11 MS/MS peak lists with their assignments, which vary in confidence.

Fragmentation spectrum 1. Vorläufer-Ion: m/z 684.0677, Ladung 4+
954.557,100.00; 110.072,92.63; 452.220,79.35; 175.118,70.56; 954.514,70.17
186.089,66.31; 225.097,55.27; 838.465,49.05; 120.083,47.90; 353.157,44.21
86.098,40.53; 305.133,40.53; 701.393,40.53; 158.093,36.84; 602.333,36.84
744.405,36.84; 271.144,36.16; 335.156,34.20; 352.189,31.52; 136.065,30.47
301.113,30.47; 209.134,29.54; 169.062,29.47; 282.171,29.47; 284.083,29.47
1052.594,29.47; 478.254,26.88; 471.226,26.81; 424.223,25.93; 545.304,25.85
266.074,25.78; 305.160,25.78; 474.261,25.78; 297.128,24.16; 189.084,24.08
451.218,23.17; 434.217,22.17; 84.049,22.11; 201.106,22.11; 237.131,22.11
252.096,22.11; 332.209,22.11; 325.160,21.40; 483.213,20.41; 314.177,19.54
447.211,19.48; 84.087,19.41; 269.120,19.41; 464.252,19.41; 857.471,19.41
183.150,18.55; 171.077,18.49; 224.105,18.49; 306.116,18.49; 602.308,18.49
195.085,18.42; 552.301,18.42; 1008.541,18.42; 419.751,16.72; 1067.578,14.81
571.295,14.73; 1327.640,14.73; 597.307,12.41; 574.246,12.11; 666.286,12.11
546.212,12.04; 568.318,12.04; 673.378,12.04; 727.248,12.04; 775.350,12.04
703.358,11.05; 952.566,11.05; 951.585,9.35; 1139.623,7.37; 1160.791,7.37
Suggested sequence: HSQVFS[Phospho]TAEDNQSAVTIHVLQGER
Posterior probability: 55%
Lower-ranked matches: HSQVFST[Phospho]AEDNQSAVTIHVLQGER 30%; HSQVFSTAEDNQS[Phospho]AVTIHVLQGER 5%
The doubt is over which residue is modified.
Peak labels, taking the likeliest candidate: 86.098 immonium L/I, 110.072 immonium H, 120.083 immonium F, 158.093 y1-17, 175.118 y1, 225.097 b2, 325.160 a3, 353.157 b3, 434.217 b4-18, 452.220 b4, 471.226 y4-18, 602.333 y5, 701.393 y6, 838.465 y7, 1052.594 y9

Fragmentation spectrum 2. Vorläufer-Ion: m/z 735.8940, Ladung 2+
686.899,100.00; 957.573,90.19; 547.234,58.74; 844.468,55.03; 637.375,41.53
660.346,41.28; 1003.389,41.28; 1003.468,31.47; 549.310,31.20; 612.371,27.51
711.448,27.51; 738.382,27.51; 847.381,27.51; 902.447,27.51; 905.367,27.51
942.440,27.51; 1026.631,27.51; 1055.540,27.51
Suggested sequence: VSTKLT[Phospho]VLDSLSK
Posterior probability: 55%
Lower-ranked matches: VSTKLTVLDSLS[Phospho]K 15%; VSTKLTVLDS[Phospho]LSK 15%
The doubt is over which residue is modified.
Peak labels, taking the likeliest candidate: 612.371 b6-98, 637.375 y12-98^2, 686.899 p-98^2, 711.448 b7-98, 844.468 y8-98, 942.440 y8, 957.573 y9-98, 1055.540 y9

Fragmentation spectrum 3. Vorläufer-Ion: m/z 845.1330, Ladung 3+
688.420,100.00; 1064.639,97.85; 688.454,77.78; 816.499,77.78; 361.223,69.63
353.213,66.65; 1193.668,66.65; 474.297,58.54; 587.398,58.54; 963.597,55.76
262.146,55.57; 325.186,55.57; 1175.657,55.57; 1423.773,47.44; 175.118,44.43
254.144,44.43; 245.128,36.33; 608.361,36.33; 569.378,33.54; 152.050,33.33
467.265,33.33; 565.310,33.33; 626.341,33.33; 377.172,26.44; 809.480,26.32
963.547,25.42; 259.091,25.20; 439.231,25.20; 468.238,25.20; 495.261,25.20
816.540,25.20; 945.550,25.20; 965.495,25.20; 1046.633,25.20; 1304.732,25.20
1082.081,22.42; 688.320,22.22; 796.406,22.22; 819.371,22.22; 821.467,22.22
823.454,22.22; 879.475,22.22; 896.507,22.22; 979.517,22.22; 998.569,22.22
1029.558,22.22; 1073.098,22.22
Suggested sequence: GITVNPVQSTITEETFQTLLVSR
Posterior probability: 90%
Lower-ranked matches: none close
Peak labels: 175.118 y1, 245.128 y2-17, 262.146 y2, 353.213 b4-18, 361.223 y3, 439.231 int. NPVQ, 467.265 b5-18, 468.238 b5-17, 474.297 y4, 565.310 b6-17, 569.378 y5-18, 587.398 y5, 816.499 y7, 879.475 b9-17, 896.507 b9, 945.550 y8-18, 963.547 y8, 979.517 b10-18, 1082.081 y19^2, 1175.657 y10-18, 1193.668 y10, 1423.773 y12

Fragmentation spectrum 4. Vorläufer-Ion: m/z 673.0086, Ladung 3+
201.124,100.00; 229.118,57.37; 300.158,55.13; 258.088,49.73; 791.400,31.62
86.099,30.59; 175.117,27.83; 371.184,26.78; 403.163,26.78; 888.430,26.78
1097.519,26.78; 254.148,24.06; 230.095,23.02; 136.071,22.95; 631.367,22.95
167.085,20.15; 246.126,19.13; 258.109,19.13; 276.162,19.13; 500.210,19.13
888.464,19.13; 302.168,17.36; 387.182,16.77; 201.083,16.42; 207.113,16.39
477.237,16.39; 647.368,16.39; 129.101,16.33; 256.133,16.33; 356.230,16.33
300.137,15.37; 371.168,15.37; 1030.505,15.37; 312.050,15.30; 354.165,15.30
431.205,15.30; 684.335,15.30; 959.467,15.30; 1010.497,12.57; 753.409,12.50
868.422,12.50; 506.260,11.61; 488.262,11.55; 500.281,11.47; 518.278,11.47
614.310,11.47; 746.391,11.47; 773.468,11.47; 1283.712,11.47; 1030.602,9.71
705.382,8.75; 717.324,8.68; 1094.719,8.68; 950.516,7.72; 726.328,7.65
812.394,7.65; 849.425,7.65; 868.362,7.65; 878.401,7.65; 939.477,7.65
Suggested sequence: DLALAYSPGVAAPC[Carbamidomethyl]LEIEK
Posterior probability: 90%
Lower-ranked matches: none close
Peak labels: 86.099 immonium L/I, 129.101 y1-18, 201.124 a2, 229.118 b2, 254.148 int. PGV, 300.158 b3, 403.163 int. C[Carbamidomethyl]LE, 500.281 y4-18, 518.278 y4, 631.367 y5, 791.400 y6, 888.430 b9, 888.464 y7, 1030.505 y9

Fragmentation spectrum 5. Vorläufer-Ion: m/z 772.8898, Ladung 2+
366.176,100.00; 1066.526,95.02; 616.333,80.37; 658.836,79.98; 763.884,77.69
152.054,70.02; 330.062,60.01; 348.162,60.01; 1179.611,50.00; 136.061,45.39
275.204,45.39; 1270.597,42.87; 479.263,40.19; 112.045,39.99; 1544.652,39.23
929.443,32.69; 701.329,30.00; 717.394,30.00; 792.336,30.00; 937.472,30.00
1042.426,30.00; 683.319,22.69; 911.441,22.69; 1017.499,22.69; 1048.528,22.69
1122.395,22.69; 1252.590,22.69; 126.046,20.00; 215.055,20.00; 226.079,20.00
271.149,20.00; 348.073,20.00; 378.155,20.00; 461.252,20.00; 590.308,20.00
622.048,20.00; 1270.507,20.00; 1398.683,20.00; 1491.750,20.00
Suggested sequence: EVHIEGYTPEDKK
Posterior probability: 99%
Lower-ranked matches: none close
Peak labels: 275.204 y2, 348.162 b3-18, 366.176 b3, 461.252 b4-18, 479.263 b4, 590.308 y10^2, 616.333 y5, 658.836 y11^2, 717.394 y6, 763.884 p-18^2, 911.441 b8-18, 929.443 b8, 937.472 y8, 1066.526 y9, 1179.611 y10, 1398.683 y12-17

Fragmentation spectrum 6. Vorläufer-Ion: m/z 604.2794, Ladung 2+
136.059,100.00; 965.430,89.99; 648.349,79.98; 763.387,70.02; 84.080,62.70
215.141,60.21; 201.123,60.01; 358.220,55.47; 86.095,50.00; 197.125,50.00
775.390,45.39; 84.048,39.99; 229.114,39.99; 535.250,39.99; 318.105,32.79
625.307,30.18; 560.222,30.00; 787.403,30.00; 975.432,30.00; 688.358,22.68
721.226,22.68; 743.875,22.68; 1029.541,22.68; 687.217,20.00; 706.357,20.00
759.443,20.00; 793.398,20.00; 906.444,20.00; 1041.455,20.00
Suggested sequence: ELSDDLC[Carbamidomethyl]SLR
Posterior probability: 90%
Lower-ranked matches: none close
Peak labels: 86.095 immonium L/I, 215.141 a2, 560.222 b5, 648.349 y5, 763.387 y6, 965.430 y8

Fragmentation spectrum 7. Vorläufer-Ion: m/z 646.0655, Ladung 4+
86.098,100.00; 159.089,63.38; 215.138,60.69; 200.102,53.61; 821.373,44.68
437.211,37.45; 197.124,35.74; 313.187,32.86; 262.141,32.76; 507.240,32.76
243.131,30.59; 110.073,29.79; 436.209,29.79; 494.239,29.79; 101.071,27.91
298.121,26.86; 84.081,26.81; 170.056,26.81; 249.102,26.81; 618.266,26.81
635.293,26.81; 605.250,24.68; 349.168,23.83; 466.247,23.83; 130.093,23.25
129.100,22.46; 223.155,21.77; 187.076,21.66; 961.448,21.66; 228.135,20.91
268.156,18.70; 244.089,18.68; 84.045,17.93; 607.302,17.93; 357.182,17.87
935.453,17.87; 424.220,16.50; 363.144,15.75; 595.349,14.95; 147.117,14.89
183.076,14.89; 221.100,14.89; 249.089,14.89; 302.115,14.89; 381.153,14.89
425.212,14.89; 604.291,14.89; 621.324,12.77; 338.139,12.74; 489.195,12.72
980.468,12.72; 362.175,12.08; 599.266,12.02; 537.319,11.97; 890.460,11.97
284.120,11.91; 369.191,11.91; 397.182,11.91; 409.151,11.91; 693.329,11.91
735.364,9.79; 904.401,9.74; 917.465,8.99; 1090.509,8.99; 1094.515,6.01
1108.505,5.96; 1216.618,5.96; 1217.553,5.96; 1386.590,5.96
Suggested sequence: ELAQIDQHIADGELNLWQASSDK
Posterior probability: 90%
Lower-ranked matches: none close
Peak labels: 84.045 immonium E-18, 84.081 immonium K-17, 86.098 immonium L/I, 101.071 immonium Q, 110.073 immonium H, 129.100 y1-18, 159.089 immonium W, 215.138 a2, 243.131 b2, 262.141 y2, 313.187 int. LAQ, 349.168 y3, 424.220 b4-18, 436.209 y4, 437.211 int. HIAD, 507.240 y5, 618.266 y6-17, 635.293 y6, 821.373 y7, 917.465 b8-18, 935.453 b8, 1216.618 b11-18, 1217.553 b11-17

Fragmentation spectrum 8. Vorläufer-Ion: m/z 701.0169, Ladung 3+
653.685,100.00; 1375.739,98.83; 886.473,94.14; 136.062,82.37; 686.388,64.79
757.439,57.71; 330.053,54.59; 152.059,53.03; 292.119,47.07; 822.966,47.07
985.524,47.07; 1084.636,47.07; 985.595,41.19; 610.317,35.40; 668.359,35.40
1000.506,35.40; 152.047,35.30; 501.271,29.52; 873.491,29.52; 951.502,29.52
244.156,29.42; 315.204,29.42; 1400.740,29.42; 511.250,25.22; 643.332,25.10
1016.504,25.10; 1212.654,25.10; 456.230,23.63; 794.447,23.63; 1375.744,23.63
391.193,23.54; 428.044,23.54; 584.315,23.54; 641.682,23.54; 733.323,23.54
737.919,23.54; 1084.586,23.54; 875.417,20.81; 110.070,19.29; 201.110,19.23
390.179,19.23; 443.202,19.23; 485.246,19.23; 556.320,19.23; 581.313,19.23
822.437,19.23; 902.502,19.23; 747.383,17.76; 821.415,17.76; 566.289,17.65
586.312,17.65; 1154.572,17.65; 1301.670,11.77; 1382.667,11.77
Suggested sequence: TS[Phospho]STGLVYQVVEAGKGEAPK
Posterior probability: 60%
Lower-ranked matches: TSS[Phospho]TGLVYQVVEAGKGEAPK 25%; T[Phospho]SSTGLVYQVVEAGKGEAPK 10%
The doubt is over which residue is modified.
Peak labels, taking the likeliest candidate: 315.204 y3, 501.271 y5, 668.359 p-98^3, 686.388 y7, 757.439 y8, 794.447 y15^2, 822.966 y16^2, 873.491 y17^2, 886.473 y9, 951.502 y19-98^2, 985.524 y10, 1000.506 y19^2, 1084.586 y11, 1212.654 y12, 1375.739 y13

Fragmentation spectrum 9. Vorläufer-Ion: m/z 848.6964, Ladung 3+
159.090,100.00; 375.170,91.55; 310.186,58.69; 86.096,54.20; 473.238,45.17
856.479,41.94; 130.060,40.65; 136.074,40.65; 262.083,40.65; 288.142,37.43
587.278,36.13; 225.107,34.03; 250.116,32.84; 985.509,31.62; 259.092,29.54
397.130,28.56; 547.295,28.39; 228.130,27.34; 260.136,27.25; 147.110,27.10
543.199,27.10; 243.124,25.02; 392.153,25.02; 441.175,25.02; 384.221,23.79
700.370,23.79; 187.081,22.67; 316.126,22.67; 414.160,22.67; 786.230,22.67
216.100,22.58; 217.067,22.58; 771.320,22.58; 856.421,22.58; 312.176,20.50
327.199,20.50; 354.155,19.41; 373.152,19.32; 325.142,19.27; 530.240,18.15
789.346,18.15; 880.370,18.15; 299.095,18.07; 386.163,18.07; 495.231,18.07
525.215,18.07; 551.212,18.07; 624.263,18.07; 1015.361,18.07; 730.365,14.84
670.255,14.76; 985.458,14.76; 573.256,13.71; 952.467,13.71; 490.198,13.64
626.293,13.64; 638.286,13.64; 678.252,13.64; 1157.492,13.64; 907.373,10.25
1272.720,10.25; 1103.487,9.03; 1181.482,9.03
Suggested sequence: M[Oxidation]NIDTDTQWAT[Phospho]WEGVLNYYK
Posterior probability: 85%
Lower-ranked matches: none of these 15%
Peak labels: 86.096 immonium L/I, 136.074 immonium Y, 147.110 y1, 159.090 immonium W, 262.083 b2, 327.199 int. VLN, 373.152 int. WEG, 375.170 b3, 384.221 int. GVLN, 441.175 int. NYY, 473.238 y3, 490.198 b4, 587.278 y4, 700.370 y5, 985.509 y8

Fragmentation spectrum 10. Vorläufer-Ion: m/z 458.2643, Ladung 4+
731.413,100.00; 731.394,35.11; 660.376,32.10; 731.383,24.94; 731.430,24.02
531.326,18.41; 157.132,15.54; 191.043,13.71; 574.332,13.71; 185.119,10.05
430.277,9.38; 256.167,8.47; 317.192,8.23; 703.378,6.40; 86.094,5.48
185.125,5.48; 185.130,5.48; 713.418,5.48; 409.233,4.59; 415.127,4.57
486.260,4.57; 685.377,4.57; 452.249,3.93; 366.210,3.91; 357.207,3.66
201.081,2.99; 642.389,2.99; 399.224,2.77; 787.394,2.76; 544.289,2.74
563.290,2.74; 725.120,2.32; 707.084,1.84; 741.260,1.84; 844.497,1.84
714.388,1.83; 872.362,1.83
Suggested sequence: LDKTGGLTEALALATEAR
Posterior probability: 90%
Lower-ranked matches: none close
Peak labels: 256.167 int. ALA, 357.207 y7-18^2, 366.210 y7^2, 660.376 y6, 714.388 y7-17, 731.413 y7, 844.497 y8

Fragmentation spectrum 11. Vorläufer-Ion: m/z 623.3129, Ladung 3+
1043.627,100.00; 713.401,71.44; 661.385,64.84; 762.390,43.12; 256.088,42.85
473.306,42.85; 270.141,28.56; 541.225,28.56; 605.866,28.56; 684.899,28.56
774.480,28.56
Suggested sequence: GDTAGTGGKPAT[Phospho]LSTGAVVK
Posterior probability: 65%
Lower-ranked matches: GDTAGT[Phospho]GGKPATLSTGAVVK 25%
The doubt is over which residue is modified.
Peak labels, taking the likeliest candidate: 256.088 b3-18, 473.306 y5, 605.866 y13-98^2, 661.385 y7, 684.899 y15-98^2, 713.401 y16-98^2, 762.390 y16^2, 774.480 y8

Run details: The origin of the sample is Escherichia coli. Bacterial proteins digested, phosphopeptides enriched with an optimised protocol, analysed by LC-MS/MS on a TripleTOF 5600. The protease here was trypsin. MS/MS acquired on TripleTOF 5600.